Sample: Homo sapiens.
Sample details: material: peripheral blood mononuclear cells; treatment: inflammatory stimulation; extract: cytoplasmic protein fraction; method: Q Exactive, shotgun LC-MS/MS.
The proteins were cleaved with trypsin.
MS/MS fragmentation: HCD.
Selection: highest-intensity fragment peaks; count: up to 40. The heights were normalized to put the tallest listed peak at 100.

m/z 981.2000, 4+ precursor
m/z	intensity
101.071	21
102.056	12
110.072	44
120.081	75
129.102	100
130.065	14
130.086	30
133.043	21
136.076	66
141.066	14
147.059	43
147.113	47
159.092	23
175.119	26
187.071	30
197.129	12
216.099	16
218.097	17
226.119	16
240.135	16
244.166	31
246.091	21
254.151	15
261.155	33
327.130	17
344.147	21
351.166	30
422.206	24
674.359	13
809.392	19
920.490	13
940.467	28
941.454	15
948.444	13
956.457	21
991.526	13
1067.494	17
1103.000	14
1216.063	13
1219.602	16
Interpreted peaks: 147.113 is y1 | 809.392 is y7 | 956.457 is y8 | 344.147 is b3 | 129.102 is y1-H2O | 130.086 is y1-NH3 | 1067.494 is y9-NH3 | 101.071 is imm Q | 102.056 is imm E | 110.072 is imm H | 120.081 is imm F | 133.043 is imm C(cam)
Top candidate: DDILNGSHPVSFDKAC[Carbamidomethyl]EFAGFQC[Carbamidomethyl]QIQFGPHNEQK as its M+1 isotope
Assignment confidence: 50%
Other contenders: DDILN[Deamidated]GSHPVSFDKAC[Carbamidomethyl]EFAGFQC[Carbamidomethyl]QIQFGPHNEQK, probability 5%